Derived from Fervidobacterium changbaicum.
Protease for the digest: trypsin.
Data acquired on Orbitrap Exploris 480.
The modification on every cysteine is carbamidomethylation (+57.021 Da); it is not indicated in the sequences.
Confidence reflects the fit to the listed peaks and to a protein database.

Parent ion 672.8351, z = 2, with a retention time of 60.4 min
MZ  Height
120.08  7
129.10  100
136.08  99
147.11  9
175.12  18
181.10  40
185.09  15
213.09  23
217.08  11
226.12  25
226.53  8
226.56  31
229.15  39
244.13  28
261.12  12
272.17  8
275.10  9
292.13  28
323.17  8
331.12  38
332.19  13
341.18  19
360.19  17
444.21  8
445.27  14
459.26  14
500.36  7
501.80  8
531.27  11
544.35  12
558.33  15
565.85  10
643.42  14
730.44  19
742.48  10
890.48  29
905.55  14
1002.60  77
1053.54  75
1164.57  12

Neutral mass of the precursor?
1343.656 Da, which is the difference m/z − 1.00728 multiplied by 2.

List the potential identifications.
YQYCTELIVR (0.99)

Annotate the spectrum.
imm(Y) = 136.08 | y_8 = 1053.54 | y_7 = 890.48 | b_2 = 292.13 | y_6 = 730.44 | y_1 = 175.12 | y_9-NH3 = 1164.57 | b_2-NH3 = 275.10 | y_4 = 500.36

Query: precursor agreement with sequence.
Calculation gives m/z 672.8345, hence an error of +0.9 ppm.

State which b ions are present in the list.
b2.

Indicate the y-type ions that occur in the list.
y1, y4, y6, y7 and y8.

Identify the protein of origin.
DAK2 domain-containing protein (CBS1_08250, A0ABX5QTW3), residues 229 to 238.